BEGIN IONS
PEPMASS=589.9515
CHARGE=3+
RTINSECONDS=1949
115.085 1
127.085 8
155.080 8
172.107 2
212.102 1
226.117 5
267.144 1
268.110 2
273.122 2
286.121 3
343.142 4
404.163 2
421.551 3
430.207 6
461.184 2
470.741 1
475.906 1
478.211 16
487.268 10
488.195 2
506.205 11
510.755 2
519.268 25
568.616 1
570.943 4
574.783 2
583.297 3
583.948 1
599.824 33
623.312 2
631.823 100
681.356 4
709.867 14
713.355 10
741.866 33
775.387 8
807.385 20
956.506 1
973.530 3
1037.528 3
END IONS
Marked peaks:
470.741 y9^2
1037.528 y10 +P
519.268 y10^2
583.297 y11^2 +Q
631.823 y12^2 +P
713.355 y13^2 +Y
741.866 y14^2 +G
807.385 y15^2 +M
570.943 y16^3 +P
155.080 b2 +GP
286.121 b3 +M
343.142 b4 +G
506.205 b5 +Y
973.530 y10-64
487.268 y10-64^2
510.755 y10-17^2
574.783 y11-17^2
599.824 y12-64^2
623.312 y12-17^2
681.356 y13-64^2
709.867 y14-64^2
775.387 y15-64^2
268.110 b3-18
488.195 b5-18
127.085 a2
478.211 a5
568.616 p-64^3
583.948 p-18^3
212.102 int(GPG)
226.117 int(PQ)
Leading candidate: GPMGYPQPGPGGM[Oxidation]PRPR
Estimated confidence: 90%
Runners-up: n/a
Elemental formula: C76H118N24O21S2 | Stretches of unproven order: G9-R17

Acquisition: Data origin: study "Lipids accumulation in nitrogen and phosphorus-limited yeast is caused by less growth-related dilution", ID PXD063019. Organisms in this study: Yarrowia lipolytica and Rhodotorula toruloides. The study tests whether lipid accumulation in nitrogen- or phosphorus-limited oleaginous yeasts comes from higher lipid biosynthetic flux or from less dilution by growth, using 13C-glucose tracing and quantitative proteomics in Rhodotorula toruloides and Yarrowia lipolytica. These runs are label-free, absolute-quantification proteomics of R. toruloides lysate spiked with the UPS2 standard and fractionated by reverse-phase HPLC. The sample: strain: IFO0880; material: cells; method: label-free data-dependent acquisition, Orbitrap Fusion Lumos. Cleavage enzyme: trypsin. Spectra were acquired by HCD fragmentation.